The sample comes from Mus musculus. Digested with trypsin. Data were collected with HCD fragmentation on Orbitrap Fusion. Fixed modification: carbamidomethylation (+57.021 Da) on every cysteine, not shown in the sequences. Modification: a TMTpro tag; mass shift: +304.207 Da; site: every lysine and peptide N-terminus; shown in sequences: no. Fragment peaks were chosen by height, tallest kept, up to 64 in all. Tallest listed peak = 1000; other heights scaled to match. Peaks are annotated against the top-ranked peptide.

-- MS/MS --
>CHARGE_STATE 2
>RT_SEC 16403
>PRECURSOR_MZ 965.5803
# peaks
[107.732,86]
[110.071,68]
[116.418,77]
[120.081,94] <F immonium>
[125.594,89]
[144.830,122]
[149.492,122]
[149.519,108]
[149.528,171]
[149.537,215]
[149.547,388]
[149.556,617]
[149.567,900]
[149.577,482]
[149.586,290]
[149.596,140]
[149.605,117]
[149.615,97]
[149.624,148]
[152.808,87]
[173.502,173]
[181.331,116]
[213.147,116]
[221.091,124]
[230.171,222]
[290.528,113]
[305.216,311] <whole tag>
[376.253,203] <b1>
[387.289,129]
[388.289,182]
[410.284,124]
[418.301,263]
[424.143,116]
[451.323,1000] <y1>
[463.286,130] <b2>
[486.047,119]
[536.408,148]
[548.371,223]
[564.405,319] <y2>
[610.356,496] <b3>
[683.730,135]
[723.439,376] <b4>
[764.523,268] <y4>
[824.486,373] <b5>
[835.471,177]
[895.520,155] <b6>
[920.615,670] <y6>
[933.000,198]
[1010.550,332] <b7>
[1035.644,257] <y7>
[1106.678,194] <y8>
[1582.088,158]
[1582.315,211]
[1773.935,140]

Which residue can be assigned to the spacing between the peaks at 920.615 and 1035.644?
They sit 115.029 apart, and that matches asparagine (N) with deamidation (residue mass 115.027).

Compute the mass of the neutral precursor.
The calculation (m/z − 1.00728) × 2 returns 1929.146 Da.

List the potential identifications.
{"ASFITAN(+0.98)GVSLLK": "99%"}

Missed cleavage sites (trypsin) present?
No, none.

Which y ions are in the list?
y1, y2, y4, y6, y7 and y8.

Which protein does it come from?
Protein unc-45 homolog A (Unc45a, Q99KD5), residues 471 to 483.

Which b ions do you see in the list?
b1, b2, b3, b4, b5, b6 and b7.